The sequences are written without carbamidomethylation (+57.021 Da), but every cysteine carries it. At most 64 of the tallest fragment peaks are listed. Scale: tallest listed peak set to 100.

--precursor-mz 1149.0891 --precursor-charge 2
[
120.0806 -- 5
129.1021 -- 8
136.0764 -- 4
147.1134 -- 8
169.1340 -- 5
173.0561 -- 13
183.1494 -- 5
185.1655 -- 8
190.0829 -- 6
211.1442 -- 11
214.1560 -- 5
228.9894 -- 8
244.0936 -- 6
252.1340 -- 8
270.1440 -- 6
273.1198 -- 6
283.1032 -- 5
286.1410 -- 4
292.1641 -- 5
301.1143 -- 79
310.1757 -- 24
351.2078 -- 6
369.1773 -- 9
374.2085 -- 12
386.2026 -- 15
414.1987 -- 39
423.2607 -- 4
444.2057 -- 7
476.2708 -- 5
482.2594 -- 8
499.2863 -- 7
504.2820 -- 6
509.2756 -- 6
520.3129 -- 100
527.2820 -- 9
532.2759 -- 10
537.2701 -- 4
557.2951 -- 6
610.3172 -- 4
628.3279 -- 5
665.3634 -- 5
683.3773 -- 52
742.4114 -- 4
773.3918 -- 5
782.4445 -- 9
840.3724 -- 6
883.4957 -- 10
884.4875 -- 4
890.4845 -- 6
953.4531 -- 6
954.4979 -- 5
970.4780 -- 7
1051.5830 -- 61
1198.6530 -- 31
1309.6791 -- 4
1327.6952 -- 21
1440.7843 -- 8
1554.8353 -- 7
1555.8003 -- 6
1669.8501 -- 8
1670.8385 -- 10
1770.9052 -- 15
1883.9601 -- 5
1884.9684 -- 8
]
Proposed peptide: unassigned
Measured neutral mass: 2296.164 Da

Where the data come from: Sample conditions: organism: Metallosphaera javensis; material: whole cells; treatment: none (host monoculture). Digest: trypsin. Instrument used: Orbitrap Exploris 480. Fragmentation used: HCD.